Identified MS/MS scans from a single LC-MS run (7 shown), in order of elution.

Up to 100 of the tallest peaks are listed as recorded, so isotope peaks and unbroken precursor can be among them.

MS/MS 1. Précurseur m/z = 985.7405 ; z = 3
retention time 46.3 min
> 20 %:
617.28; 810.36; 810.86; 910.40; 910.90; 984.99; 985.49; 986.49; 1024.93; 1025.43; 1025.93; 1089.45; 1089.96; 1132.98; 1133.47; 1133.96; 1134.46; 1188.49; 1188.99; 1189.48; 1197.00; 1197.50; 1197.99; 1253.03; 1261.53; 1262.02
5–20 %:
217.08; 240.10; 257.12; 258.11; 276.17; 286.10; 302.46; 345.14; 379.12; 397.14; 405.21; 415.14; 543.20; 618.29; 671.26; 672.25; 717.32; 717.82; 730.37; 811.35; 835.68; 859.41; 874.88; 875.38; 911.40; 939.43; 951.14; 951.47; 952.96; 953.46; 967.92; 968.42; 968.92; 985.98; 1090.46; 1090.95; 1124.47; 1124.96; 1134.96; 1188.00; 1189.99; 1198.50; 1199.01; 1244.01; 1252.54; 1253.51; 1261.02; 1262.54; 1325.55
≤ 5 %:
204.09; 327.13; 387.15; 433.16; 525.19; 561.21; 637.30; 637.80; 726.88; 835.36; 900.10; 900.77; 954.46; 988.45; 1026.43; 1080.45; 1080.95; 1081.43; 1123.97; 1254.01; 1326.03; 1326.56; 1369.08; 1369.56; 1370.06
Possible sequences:
  ESSEQQSENDAEWC[Carbamidomethyl]REEELPDETR at M+2	0.99
PTMs: carbamidomethylation on C14
Elemental formula: C117H177N35O53S
Labelled peaks:
217.08,b2
240.10,int EQ-H2O
257.12,int QQ
258.11,int EQ
276.17,y2
286.10,b3-H2O
327.13,int SEQ-H2O
345.14,int SEQ
405.21,y3
415.14,b4-H2O
433.16,b4
543.20,b5-H2O
561.21,b5
617.28,y5
637.30,y10++
671.26,b6-H2O
672.25,b6-NH3
717.32,y11++
717.82,y11++ M+1
730.37,y6
810.36,y12++
810.86,y12++ M+1
859.41,y7
874.88,y13++
875.38,y13++ M+1
910.40,y14++
910.90,y14++ M+1
911.40,y14++ M+2
967.92,y15++
968.42,y15++ M+1
968.92,y15++ M+2
988.45,y8
1024.93,y16++
1025.43,y16++ M+1
1025.93,y16++ M+2
1026.43,y16++ M+3
1080.45,y17-H2O++
1080.95,y17-H2O++ M+1
1089.45,y17++
1089.96,y17++ M+1
1090.46,y17++ M+2
1090.95,y17++ M+3
1123.97,y18-H2O++
1124.47,y18-NH3++
1124.96,y18-NH3++ M+1
1132.98,y18++
1133.47,y18++ M+1
1188.00,y19-H2O++
1188.49,y19-NH3++
1188.99,y19-NH3++ M+1
1197.00,y19++
1197.50,y19++ M+1
1197.99,y19++ M+2
1198.50,y19++ M+3
1252.54,y20-NH3++
1261.02,y20++
1261.53,y20++ M+1
1262.02,y20++ M+2
1325.55,y21++
1369.08,y22++

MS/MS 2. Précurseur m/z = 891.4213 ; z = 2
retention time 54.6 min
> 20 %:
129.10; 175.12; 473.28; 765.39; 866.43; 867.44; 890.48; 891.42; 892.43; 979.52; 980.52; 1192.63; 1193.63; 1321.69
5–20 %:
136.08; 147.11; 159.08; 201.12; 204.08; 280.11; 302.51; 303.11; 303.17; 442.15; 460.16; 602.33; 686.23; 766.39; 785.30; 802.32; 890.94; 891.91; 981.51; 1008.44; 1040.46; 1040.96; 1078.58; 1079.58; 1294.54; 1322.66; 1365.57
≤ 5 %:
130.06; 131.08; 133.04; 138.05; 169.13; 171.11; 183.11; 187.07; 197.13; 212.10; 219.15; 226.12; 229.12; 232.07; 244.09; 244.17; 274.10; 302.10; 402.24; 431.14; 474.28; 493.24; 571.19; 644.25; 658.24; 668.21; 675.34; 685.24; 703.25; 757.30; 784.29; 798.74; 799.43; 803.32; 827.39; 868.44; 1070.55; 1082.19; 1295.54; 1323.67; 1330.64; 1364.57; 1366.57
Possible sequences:
  SADGEENVLTYEAVQR at M+1	0.99
PTMs: none
Elemental formula: C74H117N21O30
Labelled peaks:
131.08,a2
136.08,Y immonium
159.08,b2
171.11,int AV
175.12,y1
187.07,int AD
244.09,int EN
274.10,b3
302.10,int DGE
303.17,y2
402.24,y3
431.14,int DGEE
442.15,b5-H2O
460.16,b5
473.28,y4
474.28,y4 M+1
571.19,b6-H2O
602.33,y5
685.24,b7-H2O
686.23,b7-NH3
703.25,b7
765.39,y6
766.39,y6 M+1
784.29,b8-H2O
785.30,b8-NH3
802.32,b8
803.32,b8 M+1
866.43,y7
867.44,y7 M+1
868.44,y7 M+2
979.52,y8
980.52,y8 M+1
1078.58,y9
1079.58,y9 M+1
1192.63,y10
1193.63,y10 M+1
1321.69,y11

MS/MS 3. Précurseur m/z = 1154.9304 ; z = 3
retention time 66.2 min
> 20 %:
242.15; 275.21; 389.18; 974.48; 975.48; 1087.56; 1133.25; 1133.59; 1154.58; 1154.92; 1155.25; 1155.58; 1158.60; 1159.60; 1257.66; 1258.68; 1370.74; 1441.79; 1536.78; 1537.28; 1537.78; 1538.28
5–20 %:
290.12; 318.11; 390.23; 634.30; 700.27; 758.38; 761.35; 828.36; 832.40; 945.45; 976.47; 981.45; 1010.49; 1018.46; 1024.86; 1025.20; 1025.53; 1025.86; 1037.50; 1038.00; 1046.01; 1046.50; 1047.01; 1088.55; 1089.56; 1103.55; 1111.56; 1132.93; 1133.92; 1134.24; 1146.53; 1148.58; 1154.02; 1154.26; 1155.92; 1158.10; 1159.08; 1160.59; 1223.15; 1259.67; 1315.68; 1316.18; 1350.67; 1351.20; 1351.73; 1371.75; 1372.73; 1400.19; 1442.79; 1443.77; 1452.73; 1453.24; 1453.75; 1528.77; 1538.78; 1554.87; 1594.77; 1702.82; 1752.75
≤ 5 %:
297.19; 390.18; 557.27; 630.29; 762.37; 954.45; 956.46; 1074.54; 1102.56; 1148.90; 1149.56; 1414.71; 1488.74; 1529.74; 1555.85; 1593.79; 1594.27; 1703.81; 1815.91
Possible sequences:
  VAAM[Oxidation]PAGFAGEKPFATENTLAIVALPKDEDDKK at M+2	0.98
PTMs: oxidation on M4
Elemental formula: C154H246N38O50S
Labelled peaks:
242.15,b3
275.21,y2
290.12,int AAM[Oxidation]
389.18,b4
390.18,b4 M+1
390.23,y3
557.27,b6
634.30,y5
700.27,int PKDEDD
761.35,b8
832.40,b9
945.45,b19-NH3++
956.46,y8-H2O
974.48,y8
975.48,y8 M+1
1010.49,b20++
1018.46,b11
1037.50,b21-NH3++
1038.00,b21-NH3++ M+1
1046.01,b21++
1087.56,y9
1102.56,b22++
1132.93,precursor-CH4SO+++
1148.58,precursor-NH3+++
1154.26,precursor+++
1158.10,y21++
1158.60,y10
1159.60,y10 M+1
1257.66,y11
1370.74,y12
1371.75,y12 M+1
1441.79,y13
1442.79,y13 M+1
1443.77,y27-H2O++
1452.73,y27++
1453.24,y27++ M+1
1453.75,y27++ M+2
1536.78,y29++
1537.28,y29++ M+1
1537.78,y29++ M+2
1538.28,y29++ M+3
1554.87,y14
1593.79,b31++

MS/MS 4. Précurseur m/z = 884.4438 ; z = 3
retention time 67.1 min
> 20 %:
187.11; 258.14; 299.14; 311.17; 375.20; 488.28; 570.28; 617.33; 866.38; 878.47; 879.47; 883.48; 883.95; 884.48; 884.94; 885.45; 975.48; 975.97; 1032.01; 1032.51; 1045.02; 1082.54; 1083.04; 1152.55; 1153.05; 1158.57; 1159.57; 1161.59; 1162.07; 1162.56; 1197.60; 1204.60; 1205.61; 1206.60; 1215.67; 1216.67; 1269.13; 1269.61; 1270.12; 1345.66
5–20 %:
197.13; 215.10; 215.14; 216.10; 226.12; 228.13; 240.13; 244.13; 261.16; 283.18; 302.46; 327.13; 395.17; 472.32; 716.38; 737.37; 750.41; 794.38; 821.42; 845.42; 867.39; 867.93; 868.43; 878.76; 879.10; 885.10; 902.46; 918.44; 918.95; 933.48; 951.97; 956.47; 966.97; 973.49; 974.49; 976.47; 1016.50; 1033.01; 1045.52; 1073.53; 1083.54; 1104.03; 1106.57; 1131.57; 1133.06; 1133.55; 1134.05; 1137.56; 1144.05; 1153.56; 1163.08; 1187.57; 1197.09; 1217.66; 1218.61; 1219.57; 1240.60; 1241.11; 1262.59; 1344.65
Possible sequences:
  IGSAGTTINTFDKWGQQEVELNNK at M+1	0.99
PTMs: none
Elemental formula: C115H180N32O40
Labelled peaks:
197.13,int TI-H2O
215.14,int TI
216.10,int NT
228.13,int IN
240.13,b3-H2O
244.13,y2-NH3
258.14,b3
261.16,y2
311.17,b4-H2O
375.20,y3
488.28,y4
570.28,b7-H2O
617.33,y5
716.38,y6
794.38,y13++
845.42,y7
867.93,y14++
868.43,y14++ M+1
918.44,y15++
956.47,y8-NH3
966.97,y16-NH3++
973.49,y8
974.49,y8 M+1
975.48,y16++
975.97,y16++ M+1
976.47,y16++ M+2
1032.01,y17++
1032.51,y17++ M+1
1033.01,y17++ M+2
1073.53,y18-H2O++
1082.54,y18++
1083.04,y18++ M+1
1083.54,y18++ M+2
1133.06,y19++
1133.55,y19++ M+1
1134.05,y19++ M+2
1152.55,y20-H2O++
1153.05,y20-H2O++ M+1
1153.56,y20-H2O++ M+2
1158.57,y10
1159.57,y10 M+1
1161.59,y20++
1197.09,y21++
1197.60,y21++ M+1
1240.60,y22++
1241.11,y22++ M+1
1269.13,y23++
1344.65,y11
1345.66,y11 M+1

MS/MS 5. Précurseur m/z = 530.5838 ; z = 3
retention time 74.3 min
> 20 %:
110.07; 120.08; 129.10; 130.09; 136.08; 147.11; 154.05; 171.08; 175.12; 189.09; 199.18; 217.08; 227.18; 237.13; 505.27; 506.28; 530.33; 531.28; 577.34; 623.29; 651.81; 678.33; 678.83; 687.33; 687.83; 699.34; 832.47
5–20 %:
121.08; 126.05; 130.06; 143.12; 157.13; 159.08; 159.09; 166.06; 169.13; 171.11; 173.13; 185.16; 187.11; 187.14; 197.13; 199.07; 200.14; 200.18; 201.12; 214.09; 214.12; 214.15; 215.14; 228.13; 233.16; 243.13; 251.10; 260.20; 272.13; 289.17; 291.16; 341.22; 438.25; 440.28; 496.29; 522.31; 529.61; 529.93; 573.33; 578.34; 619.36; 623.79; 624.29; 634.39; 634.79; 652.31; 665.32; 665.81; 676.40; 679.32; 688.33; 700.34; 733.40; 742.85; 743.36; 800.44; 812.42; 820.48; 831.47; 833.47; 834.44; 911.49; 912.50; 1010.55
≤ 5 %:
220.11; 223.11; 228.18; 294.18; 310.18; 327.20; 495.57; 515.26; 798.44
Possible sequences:
  SEASGETISLPSVFK plus a calcium ion in place of two protons (+37.947 Da), site not determined	0.90
Labelled peaks:
120.08,F immonium
121.08,F immonium M+1
129.10,y1-H2O
130.09,y1-NH3
147.11,y1
189.09,a2
197.13,y3++
199.07,b2-H2O
217.08,b2
289.17,y5++
294.18,y2
496.29,y9++
651.81,y12++
652.31,y12++ M+1
678.33,y13-H2O++
678.83,y13-NH3++
687.33,y13++
687.83,y13++ M+1
688.33,y13++ M+2
742.85,y14-H2O++
743.36,y14-H2O++ M+1

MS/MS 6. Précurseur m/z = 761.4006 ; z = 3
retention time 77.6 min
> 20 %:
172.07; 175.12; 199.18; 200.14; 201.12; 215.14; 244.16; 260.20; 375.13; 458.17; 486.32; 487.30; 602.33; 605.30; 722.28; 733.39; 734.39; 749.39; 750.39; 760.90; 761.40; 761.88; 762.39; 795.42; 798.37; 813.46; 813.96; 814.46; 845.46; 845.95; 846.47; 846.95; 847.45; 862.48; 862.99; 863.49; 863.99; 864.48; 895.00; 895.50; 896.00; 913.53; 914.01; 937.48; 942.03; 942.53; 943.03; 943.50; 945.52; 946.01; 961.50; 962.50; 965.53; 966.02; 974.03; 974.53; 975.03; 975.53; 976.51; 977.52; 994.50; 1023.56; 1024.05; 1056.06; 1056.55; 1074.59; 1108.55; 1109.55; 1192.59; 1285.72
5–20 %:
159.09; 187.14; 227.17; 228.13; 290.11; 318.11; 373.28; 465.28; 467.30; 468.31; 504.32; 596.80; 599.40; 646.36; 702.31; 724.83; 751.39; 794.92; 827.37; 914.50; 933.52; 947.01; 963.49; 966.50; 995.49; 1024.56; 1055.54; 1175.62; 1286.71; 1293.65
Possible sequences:
  GNYGTVTM[Oxidation]RPVLNLFDLQAR at M+1	0.99
PTMs: oxidation on M8
Elemental formula: C100H161N29O30S
Labelled peaks:
172.07,b2
175.12,y1
318.11,b3-NH3
375.13,b4-NH3
487.30,y4
596.80,b11++
602.33,y5
749.39,y6
750.39,y6 M+1
751.39,y6 M+2
813.46,y14-CH4SO++
813.96,y14-CH4SO++ M+1
814.46,y14-CH4SO++ M+2
845.46,y14++
845.95,y14++ M+1
862.48,y7
862.99,y15-CH4SO++
863.49,y15-CH4SO++ M+1
863.99,y15-CH4SO++ M+2
895.00,y15++
895.50,y15++ M+1
896.00,y15++ M+2
942.03,y17-CH4SO++
942.53,y17-CH4SO++ M+1
943.03,y17-CH4SO++ M+2
945.52,y16++
946.01,y16++ M+1
965.53,y17-NH3++
974.03,y17++
974.53,y17++ M+1
975.03,y17++ M+2
975.53,y17++ M+3
976.51,y8
977.52,y8 M+1
1023.56,y18-CH4SO++
1024.05,y18-CH4SO++ M+1
1024.56,y18-CH4SO++ M+2
1055.54,y18++
1192.59,b11
1285.72,y11
1286.71,y11 M+1

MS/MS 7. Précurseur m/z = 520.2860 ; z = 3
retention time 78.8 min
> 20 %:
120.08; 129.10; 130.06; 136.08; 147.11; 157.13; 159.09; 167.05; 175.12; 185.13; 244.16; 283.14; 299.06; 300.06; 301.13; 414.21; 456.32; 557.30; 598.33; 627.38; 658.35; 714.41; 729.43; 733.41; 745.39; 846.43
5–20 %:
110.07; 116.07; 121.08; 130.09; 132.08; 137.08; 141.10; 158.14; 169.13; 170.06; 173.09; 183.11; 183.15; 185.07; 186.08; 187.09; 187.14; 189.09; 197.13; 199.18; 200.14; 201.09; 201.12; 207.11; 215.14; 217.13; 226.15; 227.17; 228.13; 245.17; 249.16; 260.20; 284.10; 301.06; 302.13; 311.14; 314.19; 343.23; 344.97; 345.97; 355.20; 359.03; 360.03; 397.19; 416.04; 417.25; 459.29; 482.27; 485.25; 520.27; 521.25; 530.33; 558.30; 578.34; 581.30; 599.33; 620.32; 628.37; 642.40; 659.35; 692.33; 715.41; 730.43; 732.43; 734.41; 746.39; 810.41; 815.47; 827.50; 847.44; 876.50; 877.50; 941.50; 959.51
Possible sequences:
  AIWNLLTSTGQQPK at M+2	0.99
PTMs: none
Elemental formula: C70H113N19O21
Labelled peaks:
129.10,y1-H2O
130.09,y1-NH3
147.11,y1
157.13,a2
158.14,a2 M+1
159.09,W immonium
185.13,b2
226.15,y2-H2O
244.16,y2
245.17,y2 M+1
355.20,y3-NH3
414.21,int IWN
482.27,y4-H2O
485.25,b4
557.30,y5
558.30,y5 M+1
581.30,b5-NH3
598.33,b5
599.33,b5 M+1
658.35,y6
745.39,y7
746.39,y7 M+1
846.43,y8
941.50,y9-H2O
959.51,y9

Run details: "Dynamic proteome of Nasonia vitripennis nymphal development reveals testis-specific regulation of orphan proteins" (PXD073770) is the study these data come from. Sample species: Nasonia vitripennis. The sample was digested using trypsin. The mass spectrometer was Q Exactive HF.